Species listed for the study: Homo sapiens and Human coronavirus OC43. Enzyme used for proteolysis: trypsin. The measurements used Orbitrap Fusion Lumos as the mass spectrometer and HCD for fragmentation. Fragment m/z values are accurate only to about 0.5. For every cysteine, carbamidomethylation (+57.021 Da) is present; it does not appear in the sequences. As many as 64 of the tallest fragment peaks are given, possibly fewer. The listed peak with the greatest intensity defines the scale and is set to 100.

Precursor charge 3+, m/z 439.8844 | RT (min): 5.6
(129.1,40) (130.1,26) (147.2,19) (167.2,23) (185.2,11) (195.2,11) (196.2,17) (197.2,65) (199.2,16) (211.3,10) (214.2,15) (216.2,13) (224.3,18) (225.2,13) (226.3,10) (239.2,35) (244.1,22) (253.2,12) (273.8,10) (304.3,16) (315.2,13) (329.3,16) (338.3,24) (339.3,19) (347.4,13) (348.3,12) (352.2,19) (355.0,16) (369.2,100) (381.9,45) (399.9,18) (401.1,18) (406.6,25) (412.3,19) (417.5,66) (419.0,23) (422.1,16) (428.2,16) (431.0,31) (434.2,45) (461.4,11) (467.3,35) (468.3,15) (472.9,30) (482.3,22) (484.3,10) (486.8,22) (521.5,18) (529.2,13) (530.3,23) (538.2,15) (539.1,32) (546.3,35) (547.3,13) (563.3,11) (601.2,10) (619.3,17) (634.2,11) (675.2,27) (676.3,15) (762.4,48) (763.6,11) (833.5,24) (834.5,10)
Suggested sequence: QLNEASEENRK
Chance of being right: 99%
Modified residues: none | Calculated mass: 1316.6321 Da | Backbone bonds with an ion: 5 of 10 | Neutral mass: 1316.631 Da | Residues the ladder does not order: Q1-L2, N3-E4, S6-E7, E8-R10
Fragment matches:
417.5	y7++
762.4	y6
434.2	precursor-H2O+++
381.9	y6++
129.1	y1-H2O
546.3	y4
467.3	b4-H2O
539.1	y9++
338.3	y5++ or b3-H2O
833.5	y7
147.2	y1
214.2	a2
547.3	y4 13C
763.6	y6 13C
273.8	y4++
834.5	y7 13C